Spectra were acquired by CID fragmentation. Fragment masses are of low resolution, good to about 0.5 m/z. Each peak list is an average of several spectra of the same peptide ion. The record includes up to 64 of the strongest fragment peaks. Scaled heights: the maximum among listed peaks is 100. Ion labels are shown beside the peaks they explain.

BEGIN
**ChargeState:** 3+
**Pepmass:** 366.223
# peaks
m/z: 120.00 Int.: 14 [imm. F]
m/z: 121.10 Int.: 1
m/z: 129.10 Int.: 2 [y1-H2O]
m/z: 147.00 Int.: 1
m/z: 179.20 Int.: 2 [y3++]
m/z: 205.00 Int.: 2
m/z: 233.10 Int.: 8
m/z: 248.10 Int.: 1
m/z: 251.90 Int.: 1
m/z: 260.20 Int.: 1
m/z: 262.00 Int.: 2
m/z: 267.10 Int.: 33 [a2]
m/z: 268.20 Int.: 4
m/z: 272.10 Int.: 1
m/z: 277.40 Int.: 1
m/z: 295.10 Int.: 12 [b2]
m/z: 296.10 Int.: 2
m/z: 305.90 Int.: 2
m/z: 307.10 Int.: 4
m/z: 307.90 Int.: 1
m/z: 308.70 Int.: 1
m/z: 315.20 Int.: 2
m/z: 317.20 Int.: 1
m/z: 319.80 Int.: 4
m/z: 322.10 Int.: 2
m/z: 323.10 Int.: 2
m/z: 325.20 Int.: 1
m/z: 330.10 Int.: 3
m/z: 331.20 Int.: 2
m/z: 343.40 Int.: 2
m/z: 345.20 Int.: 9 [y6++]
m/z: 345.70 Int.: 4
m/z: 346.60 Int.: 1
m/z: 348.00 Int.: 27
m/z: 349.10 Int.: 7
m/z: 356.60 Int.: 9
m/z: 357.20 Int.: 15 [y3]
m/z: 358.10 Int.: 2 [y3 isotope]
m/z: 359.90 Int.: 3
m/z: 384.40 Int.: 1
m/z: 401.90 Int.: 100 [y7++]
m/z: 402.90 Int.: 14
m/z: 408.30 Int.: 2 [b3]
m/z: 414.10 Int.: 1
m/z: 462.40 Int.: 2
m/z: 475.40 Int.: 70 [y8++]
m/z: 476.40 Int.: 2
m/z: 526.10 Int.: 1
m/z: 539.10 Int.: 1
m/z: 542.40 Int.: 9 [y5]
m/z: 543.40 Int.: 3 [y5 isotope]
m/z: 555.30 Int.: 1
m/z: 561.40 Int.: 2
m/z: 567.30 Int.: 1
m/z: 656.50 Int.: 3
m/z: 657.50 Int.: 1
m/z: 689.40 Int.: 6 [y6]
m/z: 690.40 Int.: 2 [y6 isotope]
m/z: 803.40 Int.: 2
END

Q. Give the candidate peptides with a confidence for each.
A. FFLFGKPIK - 99%